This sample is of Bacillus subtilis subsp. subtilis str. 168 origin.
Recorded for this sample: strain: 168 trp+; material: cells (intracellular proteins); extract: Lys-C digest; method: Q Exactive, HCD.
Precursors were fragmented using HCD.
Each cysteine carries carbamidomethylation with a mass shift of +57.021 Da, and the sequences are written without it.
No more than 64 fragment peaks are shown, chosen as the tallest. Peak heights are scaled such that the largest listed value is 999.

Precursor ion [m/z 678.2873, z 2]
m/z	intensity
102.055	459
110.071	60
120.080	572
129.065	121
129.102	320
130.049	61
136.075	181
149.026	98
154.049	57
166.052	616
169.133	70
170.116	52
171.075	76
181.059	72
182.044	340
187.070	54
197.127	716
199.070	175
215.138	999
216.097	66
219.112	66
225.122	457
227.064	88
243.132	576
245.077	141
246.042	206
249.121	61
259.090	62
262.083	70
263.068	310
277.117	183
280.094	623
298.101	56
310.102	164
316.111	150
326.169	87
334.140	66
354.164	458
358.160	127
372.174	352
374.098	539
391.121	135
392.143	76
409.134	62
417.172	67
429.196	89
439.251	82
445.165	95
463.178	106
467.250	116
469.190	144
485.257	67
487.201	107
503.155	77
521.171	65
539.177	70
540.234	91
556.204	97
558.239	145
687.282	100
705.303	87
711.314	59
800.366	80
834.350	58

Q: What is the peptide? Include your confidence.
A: EIELEDAFENM(ox) 0.99

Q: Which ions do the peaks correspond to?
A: {"y1+": 166.052, "y2+": 280.094, "y3+": 409.134, "y4+": 556.204, "b2+": 243.132, "b3+": 372.174, "b4+": 485.257, "b7+": 800.366, "y2-CH4SO+": 216.097, "y2-H2O+": 262.083, "y2-NH3+": 263.068, "y4-NH3+": 539.177, "b2-H2O+": 225.122, "b3-H2O+": 354.164, "b4-H2O+": 467.250, "b6-H2O+": 711.314, "a1+": 102.055, "a2+": 215.138, "internal DA": 187.070, "internal AF": 219.112, "internal ED-H2O": 227.064, "internal ED": 245.077, "internal FE-CO": 249.121, "internal FE": 277.117, "internal EDA-H2O": 298.101, "internal EDA": 316.111, "internal DAF": 334.140, "internal LED": 358.160, "internal LEDA": 429.196, "internal EDAF": 463.178, "internal ELED": 487.201, "F immonium": 120.080}

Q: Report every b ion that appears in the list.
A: b2, b3, b4 and b7.

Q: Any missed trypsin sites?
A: No missed cleavages.

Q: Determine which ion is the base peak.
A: At m/z 215.138 the ion is a2+, which denotes the first 2 residues (EI), charge 1+, minus CO.